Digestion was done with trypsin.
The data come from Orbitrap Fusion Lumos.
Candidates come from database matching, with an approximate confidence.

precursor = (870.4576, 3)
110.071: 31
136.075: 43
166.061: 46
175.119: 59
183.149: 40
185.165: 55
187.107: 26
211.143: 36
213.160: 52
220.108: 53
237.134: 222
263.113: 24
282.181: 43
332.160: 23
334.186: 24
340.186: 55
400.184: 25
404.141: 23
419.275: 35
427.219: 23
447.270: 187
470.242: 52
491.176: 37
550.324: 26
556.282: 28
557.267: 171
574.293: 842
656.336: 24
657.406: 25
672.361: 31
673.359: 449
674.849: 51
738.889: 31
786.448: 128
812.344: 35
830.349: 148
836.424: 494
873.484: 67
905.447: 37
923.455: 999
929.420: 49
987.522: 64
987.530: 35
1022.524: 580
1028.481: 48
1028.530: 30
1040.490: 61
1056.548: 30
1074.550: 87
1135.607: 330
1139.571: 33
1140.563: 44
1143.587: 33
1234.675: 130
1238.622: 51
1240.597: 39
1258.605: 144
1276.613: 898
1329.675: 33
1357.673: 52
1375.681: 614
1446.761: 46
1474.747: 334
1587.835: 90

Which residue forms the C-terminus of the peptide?
R, arginine.

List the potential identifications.
VHPIPLESGGSSDVVLVSYVPSSQR (prob. 99%)

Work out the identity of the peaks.
110.071 [H immonium] | 136.075 [Y immonium] | 175.119 [y1] | 183.149 [int PI-28] | 185.165 [int VL-28] | 187.107 [int VS] | 211.143 [int PI] | 213.160 [int VL] | 237.134 [b2] | 334.186 [b3] | 340.186 [int PLE] | 400.184 [int PSSQ] | 419.275 [a4] | 427.219 [int PLES] | 447.270 [b4] | 550.324 [int PIPLE] | 556.282 [y5-18] | 557.267 [y5-17] | 574.293 [y5] | 656.336 [y6-17] | 657.406 [b6] | 673.359 [y6] | 786.448 [b7] | 836.424 [y7] | 873.484 [b8] | 905.447 [y8-18] | 923.455 [y8] | 987.522 [b10] | 1022.524 [y9] | 1056.548 [b11-18] | 1074.550 [b11] | 1135.607 [y10] | 1234.675 [y11] | 1258.605 [b13-18] | 1276.613 [b13] | 1357.673 [b14-18] | 1375.681 [b14] | 1446.761 [a15] | 1474.747 [b15] | 1587.835 [b16]